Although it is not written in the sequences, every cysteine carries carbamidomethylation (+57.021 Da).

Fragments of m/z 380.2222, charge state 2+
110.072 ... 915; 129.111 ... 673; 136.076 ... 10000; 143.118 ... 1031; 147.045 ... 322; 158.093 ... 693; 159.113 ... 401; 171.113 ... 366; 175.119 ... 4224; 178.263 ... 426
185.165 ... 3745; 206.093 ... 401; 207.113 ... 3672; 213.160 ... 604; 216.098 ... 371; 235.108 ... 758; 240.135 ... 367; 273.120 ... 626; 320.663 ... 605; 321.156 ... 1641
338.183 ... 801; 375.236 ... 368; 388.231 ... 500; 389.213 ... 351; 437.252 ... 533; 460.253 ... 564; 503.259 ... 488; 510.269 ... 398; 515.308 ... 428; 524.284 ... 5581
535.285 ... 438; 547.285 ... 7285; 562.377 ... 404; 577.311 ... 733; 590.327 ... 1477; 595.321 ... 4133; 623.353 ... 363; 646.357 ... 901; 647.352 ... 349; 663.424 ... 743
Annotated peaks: 158.093 is y1-NH3, 175.119 is y1, 185.165 is a2, 213.160 is b2, 273.120 is y2-NH3, 389.213 is y3, 460.253 is y4, 547.285 is y5, 646.357 is y6
Proposed peptides: {"LVSAVDR": "98%"}
PTMs: none
Chemical formula: C32H58N10O11
Monoisotopic mass: 758.4287 Da
Matched intensity: 32%
Bond coverage: 5 of 6
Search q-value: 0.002
Taxon: Rhizobium etli

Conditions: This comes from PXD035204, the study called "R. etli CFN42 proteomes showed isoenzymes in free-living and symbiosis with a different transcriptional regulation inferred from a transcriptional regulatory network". The biological source of the sample is Rhizobium etli CFN 42. Conditions of this sample: strain: CFN42; material: free-living cells; setting: free-living culture; time: 6 h growth; medium: minimal medium with ammonium chloride and succinate. Enzyme: trypsin. MS/MS on LTQ, fragmentation by HCD.